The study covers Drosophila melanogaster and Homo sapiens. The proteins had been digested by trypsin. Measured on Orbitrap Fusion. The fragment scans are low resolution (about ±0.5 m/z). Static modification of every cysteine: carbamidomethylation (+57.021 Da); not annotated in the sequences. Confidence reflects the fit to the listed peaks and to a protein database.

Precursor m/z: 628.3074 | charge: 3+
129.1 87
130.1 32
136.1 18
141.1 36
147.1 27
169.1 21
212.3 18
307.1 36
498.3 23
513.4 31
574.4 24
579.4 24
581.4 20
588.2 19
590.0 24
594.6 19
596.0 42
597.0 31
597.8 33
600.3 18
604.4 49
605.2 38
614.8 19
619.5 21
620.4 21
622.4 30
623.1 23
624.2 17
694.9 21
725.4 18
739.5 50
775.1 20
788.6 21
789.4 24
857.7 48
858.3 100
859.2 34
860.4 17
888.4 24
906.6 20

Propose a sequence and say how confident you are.
APPRPQQLHYCEVCK [99%]

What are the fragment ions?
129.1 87 y1-H2O
130.1 32 ?
136.1 18 immonium Y
141.1 36 a2
147.1 27 y1
169.1 21 b2
212.3 18 ?
307.1 36 y2
498.3 23 y7 2+
513.4 31 b9 2+
574.4 24 ?
579.4 24 ?
581.4 20 ?
588.2 19 ?
590.0 24 ?
594.6 19 ?
596.0 42 ?
597.0 31 ?
597.8 33 ?
600.3 18 ?
604.4 49 ?
605.2 38 ?
614.8 19 ?
619.5 21 ?
620.4 21 ?
622.4 30 p-H2O 3+
623.1 23 ?
624.2 17 ?
694.9 21 ?
725.4 18 ?
739.5 50 b12 2+
775.1 20 ?
788.6 21 ?
789.4 24 ?
857.7 48 y13 2+
858.3 100 y6
859.2 34 y6 M+1
860.4 17 ?
888.4 24 b8
906.6 20 y14 2+

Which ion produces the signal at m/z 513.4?
The ion at m/z 513.4 is b9 2+, corresponding to the first 9 residues (APPRPQQLH), charge 2+.

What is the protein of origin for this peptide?
Zinc-finger protein at 72D, isoform B (Zn72D, Q86BI3, Drosophila melanogaster), residues 197 to 211.

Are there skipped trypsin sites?
No, none.

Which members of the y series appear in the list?
y1, y2, y6, y7, y13 and y14.